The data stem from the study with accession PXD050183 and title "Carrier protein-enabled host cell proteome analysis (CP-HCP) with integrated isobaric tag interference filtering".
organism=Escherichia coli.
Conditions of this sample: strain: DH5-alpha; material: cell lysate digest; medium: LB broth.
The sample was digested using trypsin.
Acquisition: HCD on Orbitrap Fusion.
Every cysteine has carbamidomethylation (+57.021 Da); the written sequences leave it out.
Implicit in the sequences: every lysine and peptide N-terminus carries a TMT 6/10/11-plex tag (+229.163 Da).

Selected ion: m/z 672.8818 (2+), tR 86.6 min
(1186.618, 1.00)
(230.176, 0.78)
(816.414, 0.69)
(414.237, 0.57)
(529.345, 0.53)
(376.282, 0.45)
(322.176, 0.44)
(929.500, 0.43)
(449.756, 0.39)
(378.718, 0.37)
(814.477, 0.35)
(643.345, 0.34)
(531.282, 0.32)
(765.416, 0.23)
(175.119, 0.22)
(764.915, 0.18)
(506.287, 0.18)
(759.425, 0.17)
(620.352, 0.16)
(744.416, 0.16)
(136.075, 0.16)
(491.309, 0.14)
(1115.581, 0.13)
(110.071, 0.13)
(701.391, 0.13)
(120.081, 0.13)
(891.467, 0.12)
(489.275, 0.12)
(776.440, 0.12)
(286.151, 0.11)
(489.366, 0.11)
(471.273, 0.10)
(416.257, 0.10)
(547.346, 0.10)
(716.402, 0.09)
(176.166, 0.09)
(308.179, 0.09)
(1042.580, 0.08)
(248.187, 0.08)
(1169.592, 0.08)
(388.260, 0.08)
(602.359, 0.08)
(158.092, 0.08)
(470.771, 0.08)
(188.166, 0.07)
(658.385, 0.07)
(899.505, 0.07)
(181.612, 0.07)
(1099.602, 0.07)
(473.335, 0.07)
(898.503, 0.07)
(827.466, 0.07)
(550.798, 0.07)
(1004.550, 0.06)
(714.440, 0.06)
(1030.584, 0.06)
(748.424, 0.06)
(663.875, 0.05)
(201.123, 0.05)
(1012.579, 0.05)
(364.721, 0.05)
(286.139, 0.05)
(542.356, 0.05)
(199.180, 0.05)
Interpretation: WDLGDIIGAR, confident, 99%
Modified residues: only the fixed ones
Mass error: +6.7 ppm
Explained intensity: 28%
Backbone bonds with an ion: 8 of 9
Species: Escherichia coli
Measured neutral mass: 1343.749 Da
Stretches of unproven order: L3-G4
Ion assignments: [(158.09, "y1-NH3"), (175.12, "y1"), (286.14, "int. DLG"), (286.15, "y3-NH3"), (388.26, "a1"), (416.26, "b1"), (529.35, "y5"), (531.28, "b2"), (663.88, "parent-H2O++"), (701.39, "b4"), (814.48, "y8"), (816.41, "b5"), (929.50, "b6"), (1042.58, "b7"), (1099.60, "b8")]